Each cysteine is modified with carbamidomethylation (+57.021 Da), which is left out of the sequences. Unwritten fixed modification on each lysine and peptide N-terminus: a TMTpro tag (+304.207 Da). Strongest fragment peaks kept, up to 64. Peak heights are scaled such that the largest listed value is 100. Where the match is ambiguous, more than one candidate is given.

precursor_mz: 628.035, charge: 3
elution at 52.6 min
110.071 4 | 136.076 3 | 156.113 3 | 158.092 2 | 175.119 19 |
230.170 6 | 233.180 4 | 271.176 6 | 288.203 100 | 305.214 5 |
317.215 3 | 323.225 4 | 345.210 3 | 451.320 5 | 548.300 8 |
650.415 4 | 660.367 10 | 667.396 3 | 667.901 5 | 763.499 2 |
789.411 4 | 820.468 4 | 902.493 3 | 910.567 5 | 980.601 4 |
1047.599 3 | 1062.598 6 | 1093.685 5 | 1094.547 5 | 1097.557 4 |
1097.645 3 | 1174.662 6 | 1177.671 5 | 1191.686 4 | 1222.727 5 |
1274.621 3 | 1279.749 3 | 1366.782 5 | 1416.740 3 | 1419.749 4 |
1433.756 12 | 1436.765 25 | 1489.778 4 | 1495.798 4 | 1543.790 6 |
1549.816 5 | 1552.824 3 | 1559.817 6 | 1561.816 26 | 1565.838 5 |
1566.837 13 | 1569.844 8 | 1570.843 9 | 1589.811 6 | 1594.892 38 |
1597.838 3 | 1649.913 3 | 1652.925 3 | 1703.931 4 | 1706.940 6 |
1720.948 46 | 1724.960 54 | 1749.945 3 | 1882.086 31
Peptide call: GADKIEGSIDIR
Estimated confidence: firm
Modifications: only the fixed ones; Share of listed intensity explained: 42%; Source protein: 1-phosphatidylinositol 4,5-bisphosphate phosphodiesterase gamma-1 (Plcg1, P10686); Organism: Rattus norvegicus; Measured neutral mass: 1881.083 Da; Residues the ladder does not order: G1-D3, I9-D10
Peak annotations:
m/z 175.119: y1 +R
m/z 288.203: y2 +I
m/z 660.367: y6
m/z 789.411: y7 +E
m/z 902.493: y8 +I
m/z 667.901: y9^2+ +K
m/z 548.300: b3 +GAD
m/z 980.601: b4 +K
m/z 1093.685: b5 +I
m/z 1222.727: b6 +E
m/z 1279.749: b7 +G
m/z 1366.782: b8 +S
m/z 1594.892: b10 +ID
m/z 158.092: y1-NH3
m/z 271.176: y2-NH3
m/z 1882.086: precursor
m/z 305.214: intact tag

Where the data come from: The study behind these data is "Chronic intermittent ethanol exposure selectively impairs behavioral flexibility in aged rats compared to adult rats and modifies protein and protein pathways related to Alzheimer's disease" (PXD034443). Species: Rattus norvegicus. Sample conditions: material: hippocampus; time: aged (70 weeks old at start); tmt mix: ethanol gavage and water gavage rats; fraction: 23. Protein digestion was performed with trypsin. The spectra were recorded on Q Exactive HF.